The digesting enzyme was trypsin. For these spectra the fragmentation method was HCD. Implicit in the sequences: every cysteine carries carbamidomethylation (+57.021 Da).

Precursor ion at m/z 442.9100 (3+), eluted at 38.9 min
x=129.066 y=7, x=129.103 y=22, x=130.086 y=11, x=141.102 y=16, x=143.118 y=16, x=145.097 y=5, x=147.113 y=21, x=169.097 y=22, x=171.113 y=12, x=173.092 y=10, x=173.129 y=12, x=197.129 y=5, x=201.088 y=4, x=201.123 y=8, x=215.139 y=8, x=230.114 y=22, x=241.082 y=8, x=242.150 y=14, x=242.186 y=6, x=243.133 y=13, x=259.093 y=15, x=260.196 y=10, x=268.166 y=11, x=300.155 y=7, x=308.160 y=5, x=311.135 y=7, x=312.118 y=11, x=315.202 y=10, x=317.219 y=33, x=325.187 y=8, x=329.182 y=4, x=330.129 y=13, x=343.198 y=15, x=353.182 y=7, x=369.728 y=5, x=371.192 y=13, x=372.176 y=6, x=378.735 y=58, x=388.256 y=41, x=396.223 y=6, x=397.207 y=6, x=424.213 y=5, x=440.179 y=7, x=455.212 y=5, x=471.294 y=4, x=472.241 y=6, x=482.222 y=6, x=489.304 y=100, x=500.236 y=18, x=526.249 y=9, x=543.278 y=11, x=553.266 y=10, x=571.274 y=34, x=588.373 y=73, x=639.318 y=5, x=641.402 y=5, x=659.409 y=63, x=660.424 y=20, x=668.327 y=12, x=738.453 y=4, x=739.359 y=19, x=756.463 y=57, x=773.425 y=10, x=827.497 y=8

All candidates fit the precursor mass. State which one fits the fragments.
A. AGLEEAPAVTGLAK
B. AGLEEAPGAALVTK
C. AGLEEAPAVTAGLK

C, that is, AGLEEAPAVTAGLK.

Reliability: fairly high, 90%
Peak annotations:
* 129.07 = b2
* 129.10 = y1-H2O
* 130.09 = y1-NH3
* 141.10 = internal-AP-CO
* 143.12 = internal-GL-CO
* 145.10 = internal-TA-CO
* 147.11 = y1
* 169.10 = internal-AP
* 171.11 = internal-GL
* 173.09 = internal-TA
* 173.13 = internal-VT-CO
* 201.09 = internal-EA
* 201.12 = internal-VT
* 215.14 = internal-LE-CO
* 230.11 = internal-TAG
* 241.08 = internal-EE-H2O
* 242.15 = b3
* 242.19 = y2-H2O
* 243.13 = internal-LE
* 259.09 = internal-EE
* 260.20 = y2
* 268.17 = internal-PAV
* 300.16 = internal-GLE
* 312.12 = internal-EEA-H2O
* 317.22 = y3
* 329.18 = internal-VTAG
* 330.13 = internal-EEA
* 343.20 = a4
* 353.18 = b4-H2O
* 369.73 = y8-H2O^2
* 371.19 = b4
* 372.18 = internal-LEE
* 378.74 = y8^2
* 388.26 = y4
* 471.29 = y5-H2O
* 472.24 = a5
* 482.22 = b5-H2O
* 489.30 = y5
* 500.24 = b5
* 543.28 = a6
* 553.27 = b6-H2O
* 571.27 = b6
* 588.37 = y6
* 641.40 = y7-H2O
* 659.41 = y7
* 668.33 = b7
* 738.45 = y8-H2O
* 739.36 = b8
* 756.46 = y8
* 827.50 = y9